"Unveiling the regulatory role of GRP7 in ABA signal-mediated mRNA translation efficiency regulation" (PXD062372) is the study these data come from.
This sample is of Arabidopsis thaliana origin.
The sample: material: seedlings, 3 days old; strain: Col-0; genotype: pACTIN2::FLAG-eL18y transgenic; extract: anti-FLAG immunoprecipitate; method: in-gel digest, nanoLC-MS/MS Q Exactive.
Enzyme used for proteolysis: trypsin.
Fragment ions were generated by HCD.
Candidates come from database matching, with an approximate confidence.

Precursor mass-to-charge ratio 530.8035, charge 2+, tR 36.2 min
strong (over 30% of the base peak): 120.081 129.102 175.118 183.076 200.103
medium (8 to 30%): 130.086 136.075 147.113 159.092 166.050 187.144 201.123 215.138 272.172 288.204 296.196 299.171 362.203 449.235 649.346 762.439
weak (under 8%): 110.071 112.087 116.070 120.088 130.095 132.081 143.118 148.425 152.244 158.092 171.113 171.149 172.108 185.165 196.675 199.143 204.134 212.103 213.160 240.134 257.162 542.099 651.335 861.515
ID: AQVLTVSSQK
Confidence: 0.99
Error: +0.0 ppm
Intensity explained: 61%
Backbone bonds with an ion: 6 of 9
Neutral mass: 1059.592 Da
Termini: one end was not made by the enzyme
Fragment annotation: 129.102 = y1-18, 130.086 = y1-17, 147.113 = y1, 172.108 = a2, 183.076 = b2-17, 185.165 = internal VL-28, 187.144 = internal LT-28, 200.103 = b2, 201.123 = internal TV, 213.160 = internal VL, 215.138 = internal LT, 257.162 = y2-18, 299.171 = b3, 362.203 = y3, 449.235 = y4, 649.346 = y6, 762.439 = y7